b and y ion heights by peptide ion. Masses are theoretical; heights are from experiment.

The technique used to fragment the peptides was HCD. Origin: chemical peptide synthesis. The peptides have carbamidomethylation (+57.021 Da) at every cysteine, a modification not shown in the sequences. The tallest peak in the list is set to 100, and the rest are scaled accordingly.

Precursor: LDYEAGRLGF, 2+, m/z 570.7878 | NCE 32
166.086 15 y1
223.108 4 y2
229.118 22 b2
392.182 6 b3
456.732 2 y8^2+
549.314 36 y5
620.352 100 y6
749.394 60 y7
805.384 4 b7
912.457 55 y8
918.468 2 b8
975.489 4 b9
1027.484 40 y9

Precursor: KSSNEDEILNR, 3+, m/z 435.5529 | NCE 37
175.119 30 y1
201.627 1 y3^2+
216.134 4 b2
289.162 29 y2
303.166 3 b3
402.246 100 y3
417.209 7 b4
515.330 35 y4
546.252 8 b5
644.373 12 y5
661.279 14 b6
759.400 3 y6
790.321 7 b7

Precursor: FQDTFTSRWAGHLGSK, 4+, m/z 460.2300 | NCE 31
147.113 9 y1
234.145 7 y2
271.158 3 y5^2+
276.134 14 b2
291.166 19 y3
299.669 1 y6^2+
391.161 1 b3
400.548 5 y11^3+
404.250 20 y4
449.570 9 y12^3+
483.253 4 y13^3+
506.278 3 y9^2+
541.309 6 y5
549.794 30 y10^2+
598.331 12 y6
600.318 100 y11^2+
669.368 4 y7
673.852 81 y12^2+
724.376 13 y13^2+
781.889 5 y14^2+
855.447 3 y8

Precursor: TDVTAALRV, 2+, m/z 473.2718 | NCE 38
217.082 66 b2
274.187 4 y2
316.150 7 b3
387.271 7 y3
417.198 2 b4
458.309 23 y4
529.346 48 y5
630.393 100 y6
729.462 31 y7
844.489 8 y8

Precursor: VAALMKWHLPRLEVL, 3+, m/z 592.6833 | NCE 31
132.102 67 y1
171.113 80 b2
231.170 5 y2
242.150 41 b3
355.234 7 b4
469.257 16 b8^2+
488.801 7 y8^2+
581.840 8 y9^2+
645.888 17 y10^2+
711.408 42 y11^2+
726.451 88 y6
767.950 37 y12^2+
773.440 23 b13^2+
803.469 100 y13^2+
822.974 13 b14^2+
838.987 65 y14^2+
937.508 8 b8
976.594 22 y8
1162.673 16 y9

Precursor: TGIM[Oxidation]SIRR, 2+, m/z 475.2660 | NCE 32
159.076 19 b2
175.119 100 y1
266.172 6 y4^2+
272.160 31 b3
331.220 6 y2
339.689 7 y5^2+
396.231 10 y6^2+
419.196 6 b4
424.742 13 y7^2+
444.304 6 y3
531.336 21 y4
678.372 11 y5
775.413 20 b7

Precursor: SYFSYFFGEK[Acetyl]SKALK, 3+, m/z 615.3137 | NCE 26
147.113 4 y1
251.103 17 b2
260.197 2 y2
331.234 2 y3
398.171 7 b3
451.769 2 y8^2+
525.303 6 y9^2+
546.361 2 y5
598.837 13 y10^2+
680.369 18 y11^2+
723.885 39 y12^2+
797.419 100 y13^2+
878.951 1 y14^2+
902.531 10 y8
1049.599 8 y9
1196.667 3 y10

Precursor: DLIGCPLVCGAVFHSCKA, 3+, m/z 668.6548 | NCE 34
218.150 15 y2
229.118 100 b2
342.202 18 b3
378.181 7 y3
399.224 8 b4
465.213 18 y4
559.254 2 b5
568.752 10 y10^2+
602.271 19 y5
618.287 15 y11^2+
656.307 2 b6
674.829 6 y12^2+
723.355 78 y13^2+
749.340 19 y6
803.370 5 y14^2+
831.881 11 y15^2+
848.408 8 y7
888.423 6 y16^2+
919.445 2 y8
976.467 17 y9
1136.498 30 y10
1235.566 12 y11

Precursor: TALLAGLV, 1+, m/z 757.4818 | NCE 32
173.092 26 b2
231.170 5 y2
286.176 100 b3
288.192 7 y3
359.229 13 y4
399.260 23 b4
470.297 14 b5
472.313 8 y5
527.319 41 b6
640.403 14 b7